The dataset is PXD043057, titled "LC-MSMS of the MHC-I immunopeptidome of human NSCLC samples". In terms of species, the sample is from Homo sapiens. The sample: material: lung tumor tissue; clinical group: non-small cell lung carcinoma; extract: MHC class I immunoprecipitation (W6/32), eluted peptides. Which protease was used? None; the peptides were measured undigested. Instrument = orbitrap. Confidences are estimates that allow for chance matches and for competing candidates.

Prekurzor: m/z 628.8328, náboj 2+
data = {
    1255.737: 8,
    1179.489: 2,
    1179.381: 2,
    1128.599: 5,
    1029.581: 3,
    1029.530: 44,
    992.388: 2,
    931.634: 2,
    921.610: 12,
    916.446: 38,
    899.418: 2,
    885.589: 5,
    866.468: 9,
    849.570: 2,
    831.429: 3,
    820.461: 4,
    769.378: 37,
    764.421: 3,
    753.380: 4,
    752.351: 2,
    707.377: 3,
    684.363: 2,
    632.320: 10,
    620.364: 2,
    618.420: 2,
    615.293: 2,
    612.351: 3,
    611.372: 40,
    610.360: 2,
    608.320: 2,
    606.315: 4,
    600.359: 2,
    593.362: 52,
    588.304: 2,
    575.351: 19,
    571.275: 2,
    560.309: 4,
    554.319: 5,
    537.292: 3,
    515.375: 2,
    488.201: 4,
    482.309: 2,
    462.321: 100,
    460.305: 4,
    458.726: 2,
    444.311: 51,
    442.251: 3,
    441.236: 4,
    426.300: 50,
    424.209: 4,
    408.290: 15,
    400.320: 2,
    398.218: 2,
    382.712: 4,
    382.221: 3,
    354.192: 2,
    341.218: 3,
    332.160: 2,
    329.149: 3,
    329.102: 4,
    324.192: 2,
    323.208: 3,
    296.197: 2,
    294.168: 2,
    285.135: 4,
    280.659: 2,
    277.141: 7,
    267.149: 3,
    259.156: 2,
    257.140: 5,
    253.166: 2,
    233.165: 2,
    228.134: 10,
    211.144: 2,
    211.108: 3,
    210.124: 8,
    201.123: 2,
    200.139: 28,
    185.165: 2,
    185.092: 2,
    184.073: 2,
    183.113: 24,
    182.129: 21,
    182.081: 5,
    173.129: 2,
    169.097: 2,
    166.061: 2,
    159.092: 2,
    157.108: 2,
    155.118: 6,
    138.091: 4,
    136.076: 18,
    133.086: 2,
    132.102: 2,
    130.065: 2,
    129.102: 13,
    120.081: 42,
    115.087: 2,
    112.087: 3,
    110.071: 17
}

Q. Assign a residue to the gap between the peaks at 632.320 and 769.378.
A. Taking the difference yields 137.058, in agreement with histidine (H), residue mass 137.059.

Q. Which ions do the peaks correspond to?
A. 182.081 is y1 +Y | 329.149 is y2 +F | 632.320 is y4 +RF | 769.378 is y5 +H | 916.446 is y6 +F | 458.726 is y6++ | 1029.530 is y7 +L | 1128.599 is y8 +V | 228.134 is b2 +QV | 341.218 is b3 +L | 615.293 is y4-NH3 | 752.351 is y5-NH3 | 899.418 is y6-NH3 | 210.124 is b2-H2O | 211.108 is b2-NH3 | 323.208 is b3-H2O | 324.192 is b3-NH3 | 608.320 is b5-NH3 | 764.421 is b6-NH3 | 382.221 is b6-H2O++ | 382.712 is b6-NH3++ | 200.139 is a2 | 398.218 is internal LFH | 441.236 is internal FHR | 554.319 is internal LFHR | 588.304 is internal FHRF | 110.071 is immonium H | 112.087 is immonium R-NH3 | 120.081 is immonium F | 136.076 is immonium Y

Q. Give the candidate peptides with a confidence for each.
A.
1. QVLFHRFFY - 0.99